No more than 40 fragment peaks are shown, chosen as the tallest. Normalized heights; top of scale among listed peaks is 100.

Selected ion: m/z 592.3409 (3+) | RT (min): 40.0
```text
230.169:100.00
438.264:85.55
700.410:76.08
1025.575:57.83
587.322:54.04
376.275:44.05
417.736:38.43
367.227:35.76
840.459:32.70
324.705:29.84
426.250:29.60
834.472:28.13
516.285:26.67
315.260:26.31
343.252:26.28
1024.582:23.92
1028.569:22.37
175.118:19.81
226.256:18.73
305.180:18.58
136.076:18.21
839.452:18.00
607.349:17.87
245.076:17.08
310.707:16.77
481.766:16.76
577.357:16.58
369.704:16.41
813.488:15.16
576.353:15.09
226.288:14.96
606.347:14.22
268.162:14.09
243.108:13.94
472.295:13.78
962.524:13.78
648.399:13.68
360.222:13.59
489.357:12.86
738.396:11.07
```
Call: [TMT6plex]-HAPLADQILAGNAVR
Estimated confidence: 0.99
Modified residues: a TMT 6/10/11-plex tag on the N-terminus
Chemical formula: C75[13C]4H132N23[15N]O22
Error: -2.5 ppm
Backbone bonds with an ion: 11 of 14
Taxon: Homo sapiens
Order not fixed by the main ion series: G11-V14
Marked peaks: 175.118 y1, 516.285 y5, 587.322 y6, 700.410 y7, 813.488 y8, 367.227 b1, 438.264 b2, 268.162 b3++, 648.399 b4, 324.705 b4++, 360.222 b5++, 834.472 b6, 417.736 b6++, 962.524 b7, 481.766 b7++, 243.108 int AGN, 230.169 tag ion

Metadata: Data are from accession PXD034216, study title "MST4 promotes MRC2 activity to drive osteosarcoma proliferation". The sample under study is from Homo sapiens. The sample: strain: SaOS-2; material: osteosarcoma cells; tmt mix: MST4 overexpression and empty vector control, three replicates each. Protease: trypsin. Setup: Orbitrap Fusion, HCD.